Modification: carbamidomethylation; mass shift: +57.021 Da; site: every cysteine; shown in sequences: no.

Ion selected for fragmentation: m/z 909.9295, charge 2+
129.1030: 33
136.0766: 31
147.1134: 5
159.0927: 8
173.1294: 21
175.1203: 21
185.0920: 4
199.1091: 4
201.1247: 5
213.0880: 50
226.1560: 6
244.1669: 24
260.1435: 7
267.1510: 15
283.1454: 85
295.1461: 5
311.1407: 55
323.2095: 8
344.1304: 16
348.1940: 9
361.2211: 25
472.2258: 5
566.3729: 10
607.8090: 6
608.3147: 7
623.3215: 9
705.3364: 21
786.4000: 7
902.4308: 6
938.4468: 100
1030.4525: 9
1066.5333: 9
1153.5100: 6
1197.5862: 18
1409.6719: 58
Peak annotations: imm(Y) 136.0766, y1 175.1203, int PS 185.0920, int PD 213.0880, int KP 226.1560, int MK 260.1435, a2 283.1454, b2 311.1407, int PDM 344.1304, y3 361.2211, int PDMK 472.2258, y5 623.3215, y12^2 705.3364, y8 938.4468, y9 1066.5333, y10 1197.5862, y12 1409.6719
Leading candidate: FYVPDMKPSMFDVSR (0.99)
Matched intensity: 74%
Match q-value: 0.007
Protein's organism: Homo sapiens
Specificity: one end was not made by the enzyme

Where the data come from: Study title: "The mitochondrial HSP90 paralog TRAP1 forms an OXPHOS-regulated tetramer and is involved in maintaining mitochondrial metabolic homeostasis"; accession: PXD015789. Source species: Homo sapiens. Sample details: strain: HEK293T; material: mitochondrial lysate pull-down; treatment: bait: TRAP1 ΔStrap (hyperactive ATPase). Enzyme: trypsin. How were the spectra acquired? On Q Exactive, using HCD.